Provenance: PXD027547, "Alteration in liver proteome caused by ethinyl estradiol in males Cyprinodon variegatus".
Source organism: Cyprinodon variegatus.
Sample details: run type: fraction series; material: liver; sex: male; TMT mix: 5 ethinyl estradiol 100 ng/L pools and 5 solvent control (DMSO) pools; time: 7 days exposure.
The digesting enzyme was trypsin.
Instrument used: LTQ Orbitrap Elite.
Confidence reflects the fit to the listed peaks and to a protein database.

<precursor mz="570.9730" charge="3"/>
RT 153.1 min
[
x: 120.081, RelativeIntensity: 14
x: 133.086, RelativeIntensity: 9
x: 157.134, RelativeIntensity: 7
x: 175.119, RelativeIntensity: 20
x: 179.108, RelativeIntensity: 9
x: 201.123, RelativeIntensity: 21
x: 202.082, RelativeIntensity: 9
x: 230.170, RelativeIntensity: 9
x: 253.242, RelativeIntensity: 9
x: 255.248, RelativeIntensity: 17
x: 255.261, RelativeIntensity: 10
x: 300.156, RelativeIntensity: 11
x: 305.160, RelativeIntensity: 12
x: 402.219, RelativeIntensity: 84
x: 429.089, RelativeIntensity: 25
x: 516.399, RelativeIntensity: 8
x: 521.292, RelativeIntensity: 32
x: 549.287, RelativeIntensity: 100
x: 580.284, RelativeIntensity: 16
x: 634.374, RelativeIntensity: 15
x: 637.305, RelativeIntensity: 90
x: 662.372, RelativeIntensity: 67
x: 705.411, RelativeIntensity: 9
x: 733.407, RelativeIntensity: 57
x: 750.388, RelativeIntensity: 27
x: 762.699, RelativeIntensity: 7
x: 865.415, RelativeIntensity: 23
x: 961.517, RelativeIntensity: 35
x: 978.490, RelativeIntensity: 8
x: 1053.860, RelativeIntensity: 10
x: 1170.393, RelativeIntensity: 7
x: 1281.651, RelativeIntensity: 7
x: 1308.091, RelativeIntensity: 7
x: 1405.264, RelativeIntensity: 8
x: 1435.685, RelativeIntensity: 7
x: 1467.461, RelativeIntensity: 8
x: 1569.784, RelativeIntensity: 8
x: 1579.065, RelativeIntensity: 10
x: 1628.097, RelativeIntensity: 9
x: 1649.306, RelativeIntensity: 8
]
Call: [+229.1629]-GDFIALDLGGSNFR
Conf.: very strong, 99%
Competing matches: -
PTMs: a TMT 6/10/11-plex tag on the N-terminus
Chemical formula: C74[13C]4H120N19[15N]O23
Error: +1.9 ppm
Intensity explained: 74%
Bond coverage: 9 of 13
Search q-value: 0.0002
Observed mass: 1709.897 Da
Marked peaks: {"120.081": "immonium F", "175.119": "y1", "202.082": "int SN", "230.170": "tag ion", "300.156": "int ALD", "305.160": "y2-NH3", "402.219": "b2", "521.292": "a3", "549.287": "b3", "580.284": "y5", "634.374": "a4", "637.305": "y6", "662.372": "b4", "705.411": "a5", "733.407": "b5", "750.388": "y7", "865.415": "y8", "961.517": "b7"}